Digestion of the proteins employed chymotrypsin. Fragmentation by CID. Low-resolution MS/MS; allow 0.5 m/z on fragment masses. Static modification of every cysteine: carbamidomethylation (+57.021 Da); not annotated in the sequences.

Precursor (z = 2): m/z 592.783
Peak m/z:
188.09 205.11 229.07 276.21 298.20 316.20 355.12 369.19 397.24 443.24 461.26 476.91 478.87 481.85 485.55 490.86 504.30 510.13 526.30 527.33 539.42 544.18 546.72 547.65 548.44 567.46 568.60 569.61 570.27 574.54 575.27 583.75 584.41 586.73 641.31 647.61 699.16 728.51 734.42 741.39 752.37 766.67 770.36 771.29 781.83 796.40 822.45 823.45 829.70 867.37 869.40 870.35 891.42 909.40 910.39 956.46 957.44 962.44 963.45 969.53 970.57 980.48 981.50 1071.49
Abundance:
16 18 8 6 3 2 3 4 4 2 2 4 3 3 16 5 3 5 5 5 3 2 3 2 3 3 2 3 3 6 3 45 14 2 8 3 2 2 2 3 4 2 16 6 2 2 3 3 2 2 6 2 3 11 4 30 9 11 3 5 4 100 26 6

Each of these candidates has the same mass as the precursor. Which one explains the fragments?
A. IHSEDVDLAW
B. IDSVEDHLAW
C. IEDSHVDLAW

Candidate B.

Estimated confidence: 99%
Assignments: b9 980.48, p-H2O++ 583.75, y8 956.46, b9 13C 981.50, y1 205.11, y6 770.36, y1-NH3 188.09, b8 909.40, b9-H2O 962.44, y8 13C 957.44, b2 229.07, y2 276.21, y7 869.40, y6 13C 771.29, y9 1071.49, y6-H2O 752.37, b4-H2O 397.24, b8 13C 910.39, b8-H2O 891.42, b9-H2O 13C 963.45, b3-H2O 298.20, b3 316.20, y7 13C 870.35, b7 796.40, b5 544.18